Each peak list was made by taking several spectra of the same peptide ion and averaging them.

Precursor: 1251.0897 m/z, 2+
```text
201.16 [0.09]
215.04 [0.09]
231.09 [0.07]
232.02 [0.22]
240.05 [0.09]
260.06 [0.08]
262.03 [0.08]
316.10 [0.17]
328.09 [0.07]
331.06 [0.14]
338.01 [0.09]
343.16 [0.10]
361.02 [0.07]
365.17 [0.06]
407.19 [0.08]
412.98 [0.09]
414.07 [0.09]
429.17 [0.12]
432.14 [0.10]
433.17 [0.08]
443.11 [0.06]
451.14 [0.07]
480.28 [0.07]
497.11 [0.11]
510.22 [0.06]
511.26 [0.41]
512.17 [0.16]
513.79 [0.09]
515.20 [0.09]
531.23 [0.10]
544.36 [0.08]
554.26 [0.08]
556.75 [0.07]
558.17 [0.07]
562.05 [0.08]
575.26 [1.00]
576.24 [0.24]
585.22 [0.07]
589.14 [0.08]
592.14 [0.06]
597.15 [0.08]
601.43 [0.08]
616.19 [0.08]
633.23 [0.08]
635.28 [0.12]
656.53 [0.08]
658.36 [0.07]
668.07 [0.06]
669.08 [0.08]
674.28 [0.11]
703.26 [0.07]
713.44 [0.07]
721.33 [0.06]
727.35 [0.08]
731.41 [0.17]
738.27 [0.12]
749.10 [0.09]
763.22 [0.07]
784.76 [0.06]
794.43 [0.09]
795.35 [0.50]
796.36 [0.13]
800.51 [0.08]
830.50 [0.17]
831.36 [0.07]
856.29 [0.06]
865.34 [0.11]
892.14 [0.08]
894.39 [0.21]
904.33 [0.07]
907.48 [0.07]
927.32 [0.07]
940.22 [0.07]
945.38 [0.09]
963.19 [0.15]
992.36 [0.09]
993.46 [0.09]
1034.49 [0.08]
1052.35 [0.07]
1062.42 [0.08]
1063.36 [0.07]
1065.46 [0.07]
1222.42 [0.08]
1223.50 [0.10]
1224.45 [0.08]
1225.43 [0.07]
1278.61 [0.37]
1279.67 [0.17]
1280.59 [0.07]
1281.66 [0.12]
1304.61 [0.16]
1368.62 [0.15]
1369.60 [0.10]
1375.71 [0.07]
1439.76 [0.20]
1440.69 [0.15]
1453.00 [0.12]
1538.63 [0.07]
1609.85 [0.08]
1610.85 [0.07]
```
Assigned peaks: 260.06 y2; 407.19 y3; 575.26 y5; 738.27 y6; 795.35 y7; 894.39 y8; 993.46 y9; 1281.66 y11; 1368.62 y12; 1439.76 y13; 1538.63 y14; 1609.85 y15; 232.02 b2; 331.06 b3; 432.14 b4; 763.22 b7; 1062.42 b10; 558.17 y5-NH3; 721.33 y6-NH3; 215.04 b2-NH3; 515.20 b5-H2O; 616.19 b6-H2O; 945.38 b9-H2O; 1034.49 a10; 576.24 y5 M+1; 796.36 y7 M+1; 1063.36 b10 M+1; 1369.60 y12 M+1; 1440.69 y13 M+1; 1610.85 y15 M+1
Match: AC[Carbamidomethyl]VTTTEEAVASC[Carbamidomethyl]QVVGYPAM[Oxidation]IK
Estimated probability: 99%
Not ruled out: none
Modifications: carbamidomethylation on C2, carbamidomethylation on C13 and oxidation on M21

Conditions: The sample material stems from Zea mays. MS2 fragmentation method: HCD. MS2 resolution: low (0.5 m/z tolerance).